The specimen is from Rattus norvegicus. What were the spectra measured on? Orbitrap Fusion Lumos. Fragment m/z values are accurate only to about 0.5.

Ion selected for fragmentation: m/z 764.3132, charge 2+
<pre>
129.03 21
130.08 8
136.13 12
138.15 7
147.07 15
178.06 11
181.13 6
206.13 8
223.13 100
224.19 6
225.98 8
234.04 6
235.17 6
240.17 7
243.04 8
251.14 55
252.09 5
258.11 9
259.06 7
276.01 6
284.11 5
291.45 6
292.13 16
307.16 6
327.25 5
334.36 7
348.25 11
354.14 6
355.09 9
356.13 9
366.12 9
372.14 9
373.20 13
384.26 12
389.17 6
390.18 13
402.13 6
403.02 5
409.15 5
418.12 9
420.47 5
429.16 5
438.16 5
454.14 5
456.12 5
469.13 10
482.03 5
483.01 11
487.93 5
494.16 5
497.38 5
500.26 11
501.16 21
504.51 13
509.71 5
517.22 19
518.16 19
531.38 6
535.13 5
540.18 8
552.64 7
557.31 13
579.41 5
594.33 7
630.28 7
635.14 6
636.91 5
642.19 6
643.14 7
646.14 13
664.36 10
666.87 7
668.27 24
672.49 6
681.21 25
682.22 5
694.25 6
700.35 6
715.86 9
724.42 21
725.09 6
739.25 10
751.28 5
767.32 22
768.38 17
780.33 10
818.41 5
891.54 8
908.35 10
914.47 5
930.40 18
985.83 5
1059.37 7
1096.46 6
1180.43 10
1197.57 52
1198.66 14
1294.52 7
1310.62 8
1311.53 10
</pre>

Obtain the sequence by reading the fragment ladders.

In neutral form, the 2+ precursor at m/z 764.3132 has a mass of 1526.612 Da.

y series (read from the C-terminus; start 19.018, water plus a proton):
y1 147.07: +128.05 = K/Q
y2 276.01: +128.94 = E
y3 390.18: +114.17 = N
y4 518.16: +127.98 = K/Q
y? 1059.37: +541.21 = a gap (residues unknown)
From the last y ion to the intact peptide (MH+): 468.25 = a gap (residues unknown)

We read the b series from the N-terminus, starting from a proton (1.007):
b2 251.14: +250.13 = a mass that would fit C + F, or C + M(+15.99), or H + L/I, or S + Y
b3 366.12: +114.98 = D
b4 469.13: +103.01 = C
b5 540.18: +71.05 = A
b6 668.27: +128.09 = K/Q
b7 767.32: +99.05 = V

b 767.32 plus y 518.16 differs from the neutral mass plus two protons by 243.15 = a mass that would fit D + K/Q, or E + N, or G + W, or R + S

These singly charged ions give only part of the sequence: (250.13 Da)DCA(K/Q)V(243.15 Da)(K/Q)NE(K/Q).

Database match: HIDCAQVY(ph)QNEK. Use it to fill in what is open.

HI weighs 250.143, for the gap of 250.13.
Y(ph) weighs 243.030, for the gap of 243.15.
Its calculated mass is 1526.622 Da, and the precursor gives 1526.612.

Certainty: 99%
Peak annotations:
147.07: y1
276.01: y2
390.18: y3
518.16: y4
1059.37: y8
251.14: b2
366.12: b3
469.13: b4
540.18: b5
668.27: b6
767.32: b7
384.26: b7^2+
129.03: y1-H2O
258.11: y2-H2O
372.14: y3-H2O
373.20: y3-NH3
500.26: y4-H2O
501.16: y4-NH3
348.25: b3-H2O
223.13: a2